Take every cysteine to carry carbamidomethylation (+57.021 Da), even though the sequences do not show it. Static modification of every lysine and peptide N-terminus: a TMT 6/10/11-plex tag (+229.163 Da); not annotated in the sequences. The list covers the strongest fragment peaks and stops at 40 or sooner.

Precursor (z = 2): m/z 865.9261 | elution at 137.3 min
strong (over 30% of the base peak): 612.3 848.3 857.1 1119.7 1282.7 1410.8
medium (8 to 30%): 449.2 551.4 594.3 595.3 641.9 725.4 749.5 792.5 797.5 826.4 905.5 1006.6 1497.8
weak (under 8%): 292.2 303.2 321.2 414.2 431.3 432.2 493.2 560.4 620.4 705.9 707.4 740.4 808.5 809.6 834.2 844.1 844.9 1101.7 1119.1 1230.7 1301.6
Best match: FQDGDLTLYQSNT (99%)
Calculated mass: 1729.8362 Da
Precursor mass error: +0.8 ppm
Bonds covered: 8 of 12
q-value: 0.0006
Organism: Homo sapiens
Neutral mass: 1729.838 Da
Stretches of unproven order: F1-D3, G4-D5, N12-T13
Explained peaks: 303.2 = y3-H2O+, 321.2 = y3+, 431.3 = y4-H2O+, 449.2 = y4+, 594.3 = y5-H2O+, 612.3 = y5+, 620.4 = b3+, 707.4 = y6-H2O+, 725.4 = y6+, 792.5 = b5+, 808.5 = y7-H2O+, 826.4 = y7+, 857.1 = precursor-H2O++, 905.5 = b6+, 1006.6 = b7+, 1101.7 = b8-H2O+, 1119.7 = b8+, 1282.7 = b9+, 1410.8 = b10+, 1497.8 = b11+

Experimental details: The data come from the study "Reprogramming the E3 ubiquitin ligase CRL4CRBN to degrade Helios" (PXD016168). The sample was taken from Homo sapiens. Recorded for this sample: run type: fraction series; strain: Jurkat; material: cells; health: T-cell acute lymphoblastic leukemia cell line; time: 4 hours; tmt channels: vehicle (DMSO) x3, ALV1 1 µM, ALV2 1 µM; fraction: 19. The enzyme used for digestion was trypsin. For these measurements the instrument was Orbitrap Fusion Lumos and fragmentation was done by CID. Fragment tolerance: 0.5 m/z.